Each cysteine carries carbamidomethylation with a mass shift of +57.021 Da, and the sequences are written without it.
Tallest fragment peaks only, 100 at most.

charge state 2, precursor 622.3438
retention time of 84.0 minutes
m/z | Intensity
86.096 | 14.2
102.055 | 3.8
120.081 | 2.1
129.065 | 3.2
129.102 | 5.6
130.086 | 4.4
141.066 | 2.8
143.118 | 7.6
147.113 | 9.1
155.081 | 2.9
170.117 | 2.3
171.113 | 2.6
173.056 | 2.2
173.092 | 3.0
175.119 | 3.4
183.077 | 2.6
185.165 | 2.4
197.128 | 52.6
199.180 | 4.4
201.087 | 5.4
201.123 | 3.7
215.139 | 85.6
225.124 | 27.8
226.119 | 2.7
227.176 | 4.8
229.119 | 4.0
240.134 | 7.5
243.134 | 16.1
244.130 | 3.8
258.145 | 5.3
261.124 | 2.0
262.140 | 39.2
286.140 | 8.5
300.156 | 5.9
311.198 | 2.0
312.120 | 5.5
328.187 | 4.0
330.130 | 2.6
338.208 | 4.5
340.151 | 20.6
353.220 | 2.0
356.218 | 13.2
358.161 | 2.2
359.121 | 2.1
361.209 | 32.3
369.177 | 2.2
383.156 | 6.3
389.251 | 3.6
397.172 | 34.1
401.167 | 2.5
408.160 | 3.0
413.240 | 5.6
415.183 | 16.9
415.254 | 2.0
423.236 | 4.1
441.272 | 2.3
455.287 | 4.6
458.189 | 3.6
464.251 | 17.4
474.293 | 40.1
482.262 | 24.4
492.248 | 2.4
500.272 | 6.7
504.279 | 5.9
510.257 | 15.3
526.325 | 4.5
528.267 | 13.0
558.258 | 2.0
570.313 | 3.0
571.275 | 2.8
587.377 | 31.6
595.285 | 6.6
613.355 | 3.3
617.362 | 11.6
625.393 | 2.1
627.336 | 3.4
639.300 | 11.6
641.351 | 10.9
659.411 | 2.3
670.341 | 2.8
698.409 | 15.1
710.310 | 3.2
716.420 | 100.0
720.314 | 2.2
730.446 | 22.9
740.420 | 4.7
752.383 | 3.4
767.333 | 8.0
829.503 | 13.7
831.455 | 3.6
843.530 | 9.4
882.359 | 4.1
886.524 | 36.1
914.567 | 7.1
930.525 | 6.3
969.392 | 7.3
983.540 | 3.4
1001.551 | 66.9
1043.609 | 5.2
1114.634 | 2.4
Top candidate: ELN[Deamidated]GIEILVDK (99%)
PTMs: deamidation on N3
Elemental formula: C55H94N12O20
Calculated monoisotopic mass: 1242.6707 Da
Mass error: +1.9 ppm
Matched intensity: 70%
Cleavages seen: 10 of 10
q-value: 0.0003
Precursor neutral mass: 1242.673 Da
Residues whose order the peaks leave open: none
Marked peaks:
86.096	Imm-L/I
102.055	a1
129.102	y1-18
130.086	y1-17
143.118	internal GI-28
147.113	y1
171.113	internal GI
173.056	internal N[Deamidated]G
199.180	internal IL-28
201.123	internal LN[Deamidated]-28
215.139	a2
225.124	b2-18
227.176	internal IL
229.119	internal LN[Deamidated]
243.134	b2
244.130	y2-18
262.140	y2
286.140	internal LN[Deamidated]G
300.156	internal GIE
328.187	internal LVD
338.208	internal IEI-18
340.151	b3-18
356.218	internal IEI
358.161	b3
361.209	y3
397.172	b4-18
413.240	internal GIEI
415.183	b4
415.254	y7^2
441.272	internal ILVD
455.287	internal EILV
474.293	y4
500.272	a5
510.257	b5-18
528.267	b5
587.377	y5
639.300	b6-18
698.409	y6-18
716.420	y6
752.383	b7-18
829.503	y7
886.524	y8
983.540	y9-18
1001.551	y9
1114.634	y10

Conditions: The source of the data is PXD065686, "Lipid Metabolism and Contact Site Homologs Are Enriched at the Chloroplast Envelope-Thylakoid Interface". The sample comes from Lathyrus oleraceus. Conditions of this sample: material: chloroplast membrane fraction; extract: sucrose gradient membrane fraction, in-gel tryptic digest. Proteins were proteolysed with trypsin. Data were collected on Orbitrap Eclipse.